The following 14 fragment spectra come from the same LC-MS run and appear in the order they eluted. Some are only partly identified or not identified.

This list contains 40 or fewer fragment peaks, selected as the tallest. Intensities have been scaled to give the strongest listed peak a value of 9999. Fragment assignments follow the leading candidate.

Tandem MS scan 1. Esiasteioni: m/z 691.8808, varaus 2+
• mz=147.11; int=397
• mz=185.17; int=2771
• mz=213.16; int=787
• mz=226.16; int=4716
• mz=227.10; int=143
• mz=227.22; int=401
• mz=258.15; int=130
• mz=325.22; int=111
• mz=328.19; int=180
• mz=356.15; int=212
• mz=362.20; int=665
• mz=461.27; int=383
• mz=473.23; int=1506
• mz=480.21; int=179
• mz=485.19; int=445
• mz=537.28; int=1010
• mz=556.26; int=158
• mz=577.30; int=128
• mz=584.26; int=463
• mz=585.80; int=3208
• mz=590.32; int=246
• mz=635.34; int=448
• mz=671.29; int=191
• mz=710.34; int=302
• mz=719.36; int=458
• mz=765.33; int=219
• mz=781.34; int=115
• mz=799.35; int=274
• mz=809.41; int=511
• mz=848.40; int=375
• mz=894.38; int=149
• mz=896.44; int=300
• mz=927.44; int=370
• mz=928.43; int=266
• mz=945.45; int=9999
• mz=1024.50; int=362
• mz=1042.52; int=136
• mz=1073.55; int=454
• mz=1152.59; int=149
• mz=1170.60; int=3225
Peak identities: 147.11 y1 +K | 362.20 y3 +SQ | 461.27 y4 +V | 590.32 y5 +E | 719.36 y6 +E | 848.40 y7 +E | 945.45 y8 +P | 473.23 y8++ | 1073.55 y9 +K | 537.28 y9++ | 1170.60 y10 +P | 585.80 y10++ | 635.34 y11++ +V | 213.16 b2 +IV | 258.15 y2-NH3 | 927.44 y8-H2O | 928.43 y8-NH3 | 1152.59 y10-H2O | 185.17 a2 | 226.16 int(PK) | 227.10 int(PE) | 325.22 int(VPK) | 356.15 int(PEE) | 485.19 int(PEEE) | 584.26 int(PEEEV) | 671.29 int(PEEEVS) | 710.34 int(PKPEEE)
Leading candidate: IVPKPEEEVSQK
Confidence: secure, 99%
Runners-up: none found
Molecular formula: C61H103N15O21
Calculated monoisotopic mass: 1381.7453 Da
Share of listed intensity explained: 91%
Bond coverage: 10 of 11
Source protein: Large ribosomal subunit protein uL22 (rpl17, Q7T1K0)
Species: Danio rerio
Order taken from the database: S10-Q11

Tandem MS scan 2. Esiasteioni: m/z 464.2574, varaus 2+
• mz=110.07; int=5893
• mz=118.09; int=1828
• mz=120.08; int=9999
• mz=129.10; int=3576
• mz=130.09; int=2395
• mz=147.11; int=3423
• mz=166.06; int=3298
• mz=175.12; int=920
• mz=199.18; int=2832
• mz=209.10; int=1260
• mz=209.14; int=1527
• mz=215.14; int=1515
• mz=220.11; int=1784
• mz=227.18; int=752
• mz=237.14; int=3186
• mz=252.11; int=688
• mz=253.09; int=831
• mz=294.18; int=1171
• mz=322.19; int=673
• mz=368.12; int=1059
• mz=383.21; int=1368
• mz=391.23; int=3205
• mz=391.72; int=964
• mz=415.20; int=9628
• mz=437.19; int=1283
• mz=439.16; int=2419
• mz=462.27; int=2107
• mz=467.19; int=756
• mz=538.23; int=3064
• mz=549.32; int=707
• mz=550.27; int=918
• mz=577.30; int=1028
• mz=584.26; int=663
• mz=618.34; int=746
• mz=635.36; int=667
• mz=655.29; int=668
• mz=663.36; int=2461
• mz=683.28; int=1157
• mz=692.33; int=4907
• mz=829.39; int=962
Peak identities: 118.09 y1 +V | 227.18 b2 +IL | 549.32 b5 +AHN | 663.36 b6 +N | 199.18 a2 | 635.36 a6 | 322.19 int(LAH) | 437.19 int(AHNN) | 110.07 imm. H | 120.08 imm. F
Leading candidate: ILAHNNFV
Confidence: favoured, 65%
Runners-up: none found

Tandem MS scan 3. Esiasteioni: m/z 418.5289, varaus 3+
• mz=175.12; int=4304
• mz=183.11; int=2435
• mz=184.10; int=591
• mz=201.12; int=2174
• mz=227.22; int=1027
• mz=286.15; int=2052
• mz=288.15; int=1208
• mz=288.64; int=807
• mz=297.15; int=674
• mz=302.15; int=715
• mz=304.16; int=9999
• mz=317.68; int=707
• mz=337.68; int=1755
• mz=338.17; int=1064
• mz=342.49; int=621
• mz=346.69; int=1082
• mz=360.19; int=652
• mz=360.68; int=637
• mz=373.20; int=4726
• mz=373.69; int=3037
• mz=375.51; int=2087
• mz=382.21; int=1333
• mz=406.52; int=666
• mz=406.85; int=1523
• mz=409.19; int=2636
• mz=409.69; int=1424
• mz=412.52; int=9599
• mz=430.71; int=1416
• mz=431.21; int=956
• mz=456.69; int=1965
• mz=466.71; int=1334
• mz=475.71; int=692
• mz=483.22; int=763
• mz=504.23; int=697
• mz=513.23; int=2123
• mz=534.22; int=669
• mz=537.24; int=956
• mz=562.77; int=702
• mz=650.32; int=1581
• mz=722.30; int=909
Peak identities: 175.12 y1 +R | 304.16 y2 +E | 456.69 y7++ | 513.23 y8++ +I | 342.49 y8+++ | 562.77 y9++ +V | 375.51 y9+++ | 286.15 y2-H2O | 504.23 y8-H2O++ | 201.12 a2 | 412.52 parent-H2O+++
Leading candidate: EVILQVDDER with a calcium ion in place of two protons (+37.947 Da) (unlocalised)
Confidence: probable, 90%
Runners-up: none found

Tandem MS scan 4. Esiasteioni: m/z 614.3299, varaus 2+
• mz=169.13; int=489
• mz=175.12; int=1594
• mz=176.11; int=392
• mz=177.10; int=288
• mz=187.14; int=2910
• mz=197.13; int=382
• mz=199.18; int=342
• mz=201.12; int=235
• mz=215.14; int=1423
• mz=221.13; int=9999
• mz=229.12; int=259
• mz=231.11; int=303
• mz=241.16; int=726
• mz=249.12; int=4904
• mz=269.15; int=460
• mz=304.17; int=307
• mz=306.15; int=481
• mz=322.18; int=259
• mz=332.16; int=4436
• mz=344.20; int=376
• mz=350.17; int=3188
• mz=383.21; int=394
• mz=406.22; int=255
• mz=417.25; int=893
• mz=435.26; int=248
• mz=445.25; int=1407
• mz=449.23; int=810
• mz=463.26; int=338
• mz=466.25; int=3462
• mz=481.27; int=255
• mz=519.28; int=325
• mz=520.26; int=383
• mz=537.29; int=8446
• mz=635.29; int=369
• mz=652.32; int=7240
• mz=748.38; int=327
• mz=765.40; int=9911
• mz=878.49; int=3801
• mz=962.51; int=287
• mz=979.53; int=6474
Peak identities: 175.12 y1 +R | 466.25 y4 +PGH | 537.29 y5 +A | 269.15 y5++ | 652.32 y6 +D | 765.40 y7 +I | 383.21 y7++ | 878.49 y8 +I | 979.53 y9 +T | 249.12 b2 +TF | 350.17 b3 +T | 463.26 b4 +I | 449.23 y4-NH3 | 520.26 y5-NH3 | 635.29 y6-NH3 | 748.38 y7-NH3 | 962.51 y9-NH3 | 481.27 y9-H2O++ | 231.11 b2-H2O | 332.16 b3-H2O | 445.25 b4-H2O | 221.13 a2 | 322.18 a3 | 435.26 a4 | 187.14 int(TI-CO) | 197.13 int(TI-H2O) | 201.12 int(ID-CO) | 215.14 int(TI) | 229.12 int(ID)
Leading candidate: TFTIIDAPGHR
Confidence: secure, 99%
Runners-up: none found
Molecular formula: C55H86N16O16
Calculated monoisotopic mass: 1226.6408 Da
Share of listed intensity explained: 94%
Bond coverage: 7 of 10
Source protein: Elongation factor 1-alpha (eef1a1l3, Q7ZWA1)
Species: Danio rerio
Order taken from the database: T1-F2, P8-H10

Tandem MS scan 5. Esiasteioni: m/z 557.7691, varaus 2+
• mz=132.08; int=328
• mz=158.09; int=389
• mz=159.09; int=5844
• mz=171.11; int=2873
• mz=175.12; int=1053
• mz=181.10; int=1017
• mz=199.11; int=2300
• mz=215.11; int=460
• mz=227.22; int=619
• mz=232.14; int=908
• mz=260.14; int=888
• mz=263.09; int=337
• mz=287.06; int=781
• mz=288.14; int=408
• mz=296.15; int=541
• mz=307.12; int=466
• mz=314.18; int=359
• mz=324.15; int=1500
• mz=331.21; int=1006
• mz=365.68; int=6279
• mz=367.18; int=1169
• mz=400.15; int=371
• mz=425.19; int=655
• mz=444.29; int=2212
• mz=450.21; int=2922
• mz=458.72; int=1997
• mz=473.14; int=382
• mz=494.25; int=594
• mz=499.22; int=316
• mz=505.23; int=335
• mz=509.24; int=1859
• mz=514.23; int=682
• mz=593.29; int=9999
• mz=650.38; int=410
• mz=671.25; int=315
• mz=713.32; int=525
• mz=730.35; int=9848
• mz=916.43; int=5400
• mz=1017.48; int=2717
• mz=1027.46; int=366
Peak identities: 175.12 y1 +R | 232.14 y2 +G | 331.21 y3 +V | 444.29 y4 +I | 593.29 y5 +C[+45.9877] | 730.35 y6 +H | 365.68 y6++ | 916.43 y7 +W | 458.72 y7++ | 1017.48 y8 +T | 509.24 y8++ | 199.11 b2 +PT | 671.25 b5 +WHC[+45.9877] | 158.09 y1-NH3 | 215.11 y2-NH3 | 314.18 y3-NH3 | 713.32 y6-NH3 | 450.21 y7-NH3++ | 181.10 b2-H2O | 367.18 b3-H2O | 171.11 a2 | 260.14 int(TW-CO) | 263.09 int(C[+45.9877]I) | 287.06 int(HC[+45.9877]) | 288.14 int(TW) | 296.15 int(WH-CO) | 324.15 int(WH) | 400.15 int(HC[+45.9877]I) | 425.19 int(TWH) | 473.14 int(WHC[+45.9877]) | 499.22 int(HC[+45.9877]IV) | 159.09 imm. W
Leading candidate: PTWHC[+45.9877]IVGR
Confidence: probable, 90%
Runners-up: none found

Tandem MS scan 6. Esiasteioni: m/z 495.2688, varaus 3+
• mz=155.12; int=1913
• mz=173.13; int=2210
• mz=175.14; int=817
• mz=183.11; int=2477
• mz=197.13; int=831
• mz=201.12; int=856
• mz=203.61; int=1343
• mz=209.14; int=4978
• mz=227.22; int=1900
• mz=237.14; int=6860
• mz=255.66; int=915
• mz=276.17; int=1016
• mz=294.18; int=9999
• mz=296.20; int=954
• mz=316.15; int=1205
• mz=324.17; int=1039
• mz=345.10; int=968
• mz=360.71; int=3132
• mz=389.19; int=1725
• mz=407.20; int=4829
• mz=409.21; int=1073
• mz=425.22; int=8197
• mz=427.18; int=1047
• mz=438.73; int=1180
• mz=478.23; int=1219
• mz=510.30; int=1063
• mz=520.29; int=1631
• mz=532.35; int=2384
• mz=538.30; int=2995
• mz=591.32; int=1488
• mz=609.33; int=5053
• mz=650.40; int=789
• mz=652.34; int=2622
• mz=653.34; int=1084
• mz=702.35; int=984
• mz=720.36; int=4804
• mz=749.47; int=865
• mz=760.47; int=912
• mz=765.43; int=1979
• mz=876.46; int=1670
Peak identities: 294.18 y2 +FK | 409.21 y3 +D | 478.23 y4 +S(-h2o) | 591.32 y5 +L | 237.14 b2 +HV | 324.17 b3 +S | 425.22 b4 +T | 538.30 b5 +L | 652.34 b6 +N | 765.43 b7 +I | 276.17 y2-H2O | 702.35 y6-NH3 | 407.20 b4-H2O | 520.29 b5-H2O | 876.46 b8-NH3 | 438.73 b8-NH3++ | 209.14 a2 | 510.30 a5 | 155.12 int(LS(-h2o)-CO) | 183.11 int(LS(-h2o))
Leading candidate: HVSTLNIQLS(-h2o)DFK
Confidence: probable, 85%
Runners-up: none found
Molecular formula: C67H106N18O20
Calculated monoisotopic mass: 1482.7831 Da
Share of listed intensity explained: 64%
Bond coverage: 10 of 12
Source protein: Myosin-11a isoform X1 (myh11a, A0A8M9QFE6)
Species: Danio rerio
Order taken from the database: H1-V2, F12-K13

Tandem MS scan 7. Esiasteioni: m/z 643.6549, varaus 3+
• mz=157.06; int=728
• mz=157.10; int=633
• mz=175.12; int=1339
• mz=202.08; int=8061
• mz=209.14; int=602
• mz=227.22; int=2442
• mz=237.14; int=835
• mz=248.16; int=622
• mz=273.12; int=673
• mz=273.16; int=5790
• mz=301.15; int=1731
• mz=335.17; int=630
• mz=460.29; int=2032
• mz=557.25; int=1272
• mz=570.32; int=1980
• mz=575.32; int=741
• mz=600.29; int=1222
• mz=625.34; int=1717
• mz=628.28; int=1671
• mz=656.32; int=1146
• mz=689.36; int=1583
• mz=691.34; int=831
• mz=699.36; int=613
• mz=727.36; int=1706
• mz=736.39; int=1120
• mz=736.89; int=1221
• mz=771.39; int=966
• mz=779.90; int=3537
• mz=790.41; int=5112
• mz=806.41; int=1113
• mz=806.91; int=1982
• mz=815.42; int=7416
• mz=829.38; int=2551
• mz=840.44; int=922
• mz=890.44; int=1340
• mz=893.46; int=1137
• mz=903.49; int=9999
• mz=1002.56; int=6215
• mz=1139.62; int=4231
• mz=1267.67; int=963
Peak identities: 248.16 y2 +TK | 691.34 y6 | 890.44 y8 +AQ | 829.38 b7 | 656.32 y12-H2O++
Leading candidate: DRNTINDPLAQADWATK
Confidence: favoured, 65%
Runners-up: none found

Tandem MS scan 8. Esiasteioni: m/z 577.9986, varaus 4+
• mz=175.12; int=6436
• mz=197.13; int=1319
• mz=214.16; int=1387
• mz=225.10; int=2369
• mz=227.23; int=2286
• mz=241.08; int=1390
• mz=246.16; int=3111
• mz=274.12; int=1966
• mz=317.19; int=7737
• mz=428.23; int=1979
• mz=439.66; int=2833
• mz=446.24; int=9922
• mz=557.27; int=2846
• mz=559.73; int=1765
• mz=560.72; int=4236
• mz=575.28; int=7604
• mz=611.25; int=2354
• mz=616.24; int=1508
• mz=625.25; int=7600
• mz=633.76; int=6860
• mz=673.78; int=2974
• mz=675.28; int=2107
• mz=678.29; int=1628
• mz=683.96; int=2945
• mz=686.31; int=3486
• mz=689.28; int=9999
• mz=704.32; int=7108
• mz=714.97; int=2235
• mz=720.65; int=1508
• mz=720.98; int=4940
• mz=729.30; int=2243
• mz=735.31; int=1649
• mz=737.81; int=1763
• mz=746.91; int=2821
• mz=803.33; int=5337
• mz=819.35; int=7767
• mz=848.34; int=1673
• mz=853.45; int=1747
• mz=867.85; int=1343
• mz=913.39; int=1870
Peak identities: 175.12 y1 +R | 246.16 y2 +A | 317.19 y3 +A | 446.24 y4 +E | 575.28 y5 +E | 704.32 y6 +E | 819.35 y7 +D | 735.31 y12++ | 913.39 y15++ +IQD | 683.96 y17+++ +SH | 625.25 b10++ | 689.28 b11++ +Q | 803.33 b13++ +LD | 867.85 b14++ +E | 428.23 y4-H2O | 557.27 y5-H2O | 686.31 y6-H2O | 848.34 y14-NH3++ | 616.24 b10-H2O++ | 225.10 int(SH)
Leading candidate: MQSHIQDLEEQLDEEEAAR, carrying a calcium ion in place of two protons (+37.947 Da) at an undetermined site
Confidence: probable, 90%
Runners-up: none found
Source protein: Myosin-10 isoform X1 (myh10, A0A8M3BA62)
Species: Danio rerio

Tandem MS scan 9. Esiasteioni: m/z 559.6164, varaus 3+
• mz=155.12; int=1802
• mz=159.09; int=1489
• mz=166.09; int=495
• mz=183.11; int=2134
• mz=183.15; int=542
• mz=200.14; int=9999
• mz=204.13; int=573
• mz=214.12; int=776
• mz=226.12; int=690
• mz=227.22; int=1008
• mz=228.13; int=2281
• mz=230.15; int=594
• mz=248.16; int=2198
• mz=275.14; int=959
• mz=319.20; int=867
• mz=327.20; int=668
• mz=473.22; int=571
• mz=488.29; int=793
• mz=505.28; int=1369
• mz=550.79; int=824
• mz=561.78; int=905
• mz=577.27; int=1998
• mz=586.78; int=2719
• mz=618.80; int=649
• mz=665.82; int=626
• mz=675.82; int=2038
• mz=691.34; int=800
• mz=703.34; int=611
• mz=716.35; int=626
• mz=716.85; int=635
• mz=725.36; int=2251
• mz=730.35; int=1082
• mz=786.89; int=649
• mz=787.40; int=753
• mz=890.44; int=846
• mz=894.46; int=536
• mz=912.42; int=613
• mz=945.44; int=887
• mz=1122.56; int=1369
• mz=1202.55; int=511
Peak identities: -
Leading candidate: unassigned

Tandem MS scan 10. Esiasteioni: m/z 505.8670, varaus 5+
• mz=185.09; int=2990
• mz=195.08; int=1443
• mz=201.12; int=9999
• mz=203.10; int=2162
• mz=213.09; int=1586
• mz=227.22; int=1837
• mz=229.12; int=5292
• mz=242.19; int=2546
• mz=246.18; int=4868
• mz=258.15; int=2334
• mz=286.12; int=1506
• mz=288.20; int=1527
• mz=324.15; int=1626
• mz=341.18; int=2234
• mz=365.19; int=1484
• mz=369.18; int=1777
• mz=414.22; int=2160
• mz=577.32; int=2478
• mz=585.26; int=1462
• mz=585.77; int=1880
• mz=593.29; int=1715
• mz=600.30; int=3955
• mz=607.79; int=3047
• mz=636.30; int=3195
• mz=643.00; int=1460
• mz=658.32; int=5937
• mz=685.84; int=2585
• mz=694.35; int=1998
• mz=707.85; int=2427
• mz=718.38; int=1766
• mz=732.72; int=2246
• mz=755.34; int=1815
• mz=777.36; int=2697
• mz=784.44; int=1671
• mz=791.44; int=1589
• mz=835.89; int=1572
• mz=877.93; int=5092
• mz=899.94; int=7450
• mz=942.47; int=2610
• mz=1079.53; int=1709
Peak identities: 246.18 y2 +VK | 607.79 y11++ | 658.32 y12++ +T | 707.85 y13++ +V | 899.94 y17++ | 643.00 y18+++ +K | 732.72 y21+++ +GVL | 229.12 b2 +VE | 369.18 b4-H2O | 201.12 a2 | 185.09 int(TT-H2O) | 203.10 int(TT) | 242.19 int(LK) | 258.15 int(TGV) | 286.12 int(PGM) | 414.22 int(KPGM)
Leading candidate: VETGVLKPGMVVTFAPANVTTEVK plus a calcium ion in place of two protons (+37.947 Da), site not determined
Confidence: uncertain, 40%
Runners-up: none found

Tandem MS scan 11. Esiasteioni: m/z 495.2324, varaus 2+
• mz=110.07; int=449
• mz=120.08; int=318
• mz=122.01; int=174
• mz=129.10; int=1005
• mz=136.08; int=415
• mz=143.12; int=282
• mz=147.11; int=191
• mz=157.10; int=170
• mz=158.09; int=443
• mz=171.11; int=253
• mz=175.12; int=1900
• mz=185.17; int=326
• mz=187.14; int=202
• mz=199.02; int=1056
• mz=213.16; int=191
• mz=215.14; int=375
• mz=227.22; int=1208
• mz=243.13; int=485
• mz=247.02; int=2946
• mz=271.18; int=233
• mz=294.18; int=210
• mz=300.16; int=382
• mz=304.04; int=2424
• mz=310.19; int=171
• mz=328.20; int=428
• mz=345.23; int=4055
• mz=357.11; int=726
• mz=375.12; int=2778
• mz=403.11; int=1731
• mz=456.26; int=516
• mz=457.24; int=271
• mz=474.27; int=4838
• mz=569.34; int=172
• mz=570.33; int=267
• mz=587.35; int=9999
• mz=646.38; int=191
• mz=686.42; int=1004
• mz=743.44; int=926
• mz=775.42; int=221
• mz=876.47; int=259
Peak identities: 175.12 y1 +R | 345.23 y3 +GI | 474.27 y4 +E | 587.35 y5 +L | 294.18 y5++ | 686.42 y6 +V | 743.44 y7 +G | 247.02 b2 +C[+45.9877]N[-17.0265] | 304.04 b3 +G | 403.11 b4 +V | 158.09 y1-NH3 | 271.18 y2-NH3 | 328.20 y3-NH3 | 456.26 y4-H2O | 457.24 y4-NH3 | 569.34 y5-H2O | 570.33 y5-NH3 | 122.01 a1 | 375.12 a4 | 129.10 int(GV-CO) | 143.12 int(GI-CO) | 157.10 int(GV) | 171.11 int(GI) | 185.17 int(VL-CO) | 213.16 int(VL) | 215.14 int(LE-CO) | 243.13 int(LE) | 300.16 int(LEG)
Leading candidate: C[+45.9877]N[-17.0265]GVLEGIR
Confidence: uncertain, 40%
Runners-up: none found

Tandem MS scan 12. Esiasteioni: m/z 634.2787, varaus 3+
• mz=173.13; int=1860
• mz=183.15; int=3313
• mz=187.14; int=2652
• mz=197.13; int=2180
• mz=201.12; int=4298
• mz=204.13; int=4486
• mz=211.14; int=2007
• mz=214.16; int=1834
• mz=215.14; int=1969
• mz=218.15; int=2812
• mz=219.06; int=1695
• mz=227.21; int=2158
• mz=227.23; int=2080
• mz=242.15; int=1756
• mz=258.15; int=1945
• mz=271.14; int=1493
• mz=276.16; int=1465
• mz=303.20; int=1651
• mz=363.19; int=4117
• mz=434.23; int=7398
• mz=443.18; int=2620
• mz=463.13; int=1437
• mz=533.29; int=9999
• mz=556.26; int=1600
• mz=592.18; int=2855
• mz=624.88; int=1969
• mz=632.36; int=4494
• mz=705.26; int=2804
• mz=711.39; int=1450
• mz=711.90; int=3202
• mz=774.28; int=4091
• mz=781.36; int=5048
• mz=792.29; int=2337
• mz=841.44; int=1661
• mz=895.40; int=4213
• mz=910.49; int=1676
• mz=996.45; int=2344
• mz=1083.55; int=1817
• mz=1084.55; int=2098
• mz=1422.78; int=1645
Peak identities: 276.16 y2 +EK | 363.19 y3 +S | 434.23 y4 +A | 533.29 y5 +V | 632.36 y6 +V | 781.36 y7 +C[+45.9877] | 895.40 y8 +N | 996.45 y9 +T | 463.13 b4 | 592.18 b5 +E | 705.26 b6 +L | 792.29 b7 +S | 258.15 y2-H2O | 774.28 b7-H2O | 219.06 a2 | 173.13 int(LS-CO) | 187.14 int(LT-CO) | 197.13 int(LT-H2O) | 201.12 int(LS) | 215.14 int(LT) | 443.18 int(PTDE) | 556.26 int(PTDEL)
Leading candidate: C[+45.9877]PTDELSLTNC[+45.9877]VVASEK
Confidence: probable, 90%
Runners-up: none found
Source protein: N-ethylmaleimide-sensitive factor b isoform X1 (nsfb, A0ACD6B677)
Species: Danio rerio

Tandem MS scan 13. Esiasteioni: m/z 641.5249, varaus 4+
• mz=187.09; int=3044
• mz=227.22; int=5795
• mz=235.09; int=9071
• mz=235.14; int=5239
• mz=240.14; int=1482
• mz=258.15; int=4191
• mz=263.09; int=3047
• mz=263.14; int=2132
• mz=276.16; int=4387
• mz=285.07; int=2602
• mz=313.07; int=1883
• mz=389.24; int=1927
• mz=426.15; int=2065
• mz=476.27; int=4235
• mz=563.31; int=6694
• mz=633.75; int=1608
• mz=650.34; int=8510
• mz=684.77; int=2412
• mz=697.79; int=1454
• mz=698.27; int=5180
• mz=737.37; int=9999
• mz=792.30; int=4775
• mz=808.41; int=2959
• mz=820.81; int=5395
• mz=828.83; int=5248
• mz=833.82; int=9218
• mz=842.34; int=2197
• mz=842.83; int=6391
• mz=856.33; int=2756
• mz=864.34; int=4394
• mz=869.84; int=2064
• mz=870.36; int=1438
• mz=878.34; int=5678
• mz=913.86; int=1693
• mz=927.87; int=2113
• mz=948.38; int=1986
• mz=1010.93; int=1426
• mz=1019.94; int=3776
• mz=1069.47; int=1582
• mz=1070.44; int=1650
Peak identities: 276.16 y2 +EK | 389.24 y3 +L | 476.27 y4 +S | 563.31 y5 +S | 650.34 y6 +S | 737.37 y7 +S | 808.41 y8 +A | 870.36 y16++ | 927.87 y17++ +D | 1019.94 y19++ +AL | 1069.47 y20++ +V | 263.09 b2 +LC[+45.9877] | 426.15 b3 +Y | 258.15 y2-H2O | 1010.93 y19-H2O++ | 235.09 a2 | 235.14 int(YV-CO) | 263.14 int(YV) | 285.07 int(C[+45.9877]Y-CO) | 313.07 int(C[+45.9877]Y)
Leading candidate: LC(mmts)YVALDFEQEMGTAASSSSLEK + a calcium ion in place of two protons (+37.947 Da) (site open)
Confidence: uncertain, 40%
Runners-up: none found

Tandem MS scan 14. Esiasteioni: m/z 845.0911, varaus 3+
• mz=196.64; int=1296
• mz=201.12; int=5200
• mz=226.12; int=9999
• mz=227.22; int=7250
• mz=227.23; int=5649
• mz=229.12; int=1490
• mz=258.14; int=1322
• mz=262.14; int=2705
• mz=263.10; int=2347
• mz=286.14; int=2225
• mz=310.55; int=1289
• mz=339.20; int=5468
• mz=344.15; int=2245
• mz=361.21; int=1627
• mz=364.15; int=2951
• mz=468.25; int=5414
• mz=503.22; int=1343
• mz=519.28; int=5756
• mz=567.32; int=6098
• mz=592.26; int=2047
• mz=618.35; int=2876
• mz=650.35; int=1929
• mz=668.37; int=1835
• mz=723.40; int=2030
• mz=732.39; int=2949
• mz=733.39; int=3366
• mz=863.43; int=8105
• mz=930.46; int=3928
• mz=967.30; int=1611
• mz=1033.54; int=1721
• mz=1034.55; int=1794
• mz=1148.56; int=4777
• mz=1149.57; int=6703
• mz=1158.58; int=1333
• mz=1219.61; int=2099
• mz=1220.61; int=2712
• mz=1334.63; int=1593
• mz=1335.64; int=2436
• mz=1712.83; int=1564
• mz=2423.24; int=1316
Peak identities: 262.14 y2 +DK | 361.21 y3 +V | 519.28 y5 +SA | 618.35 y6 +V | 732.39 y7 +N | 863.43 y8 +M | 1033.54 y10 +GI | 1148.56 y11 +N(deam) | 1219.61 y12 +A | 1334.63 y13 +D | 723.40 b7 | 258.14 int(VSA) | 286.14 int(N(deam)GI) | 339.20 int(PQI) | 344.15 int(DID) | 364.15 int(TFD) | 468.25 int(PQIE) | 567.32 int(PQIEV) | 668.37 int(PQIEVT) | 1034.55 y10 M+1 | 1149.57 y11 M+1 | 1220.61 y12 M+1 | 1335.64 y13 M+1
Leading candidate: GVPQIEVTFDIDAN(deam)GIMNVSAVDK
Confidence: probable, 90%
Runners-up: none found
Molecular formula: C110H177N27O39S
Calculated monoisotopic mass: 2532.2418 Da
Share of listed intensity explained: 59%
Bond coverage: 11 of 23
Order taken from the database: G1-V7, T8-I11, G15-I16, S20-A21, D23-K24

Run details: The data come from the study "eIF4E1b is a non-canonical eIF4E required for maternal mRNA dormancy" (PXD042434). Derived from Danio rerio. Anti-GFP agarose immunoprecipitation from oocyte or embryo lysates, on-bead tryptic digestion; nanoLC (PepMap C18, 120 min gradient) on Orbitrap Exploris 480 or Orbitrap Eclipse with FAIMS, data-dependent acquisition. For digestion, trypsin was used. Precursor fragmentation: HCD.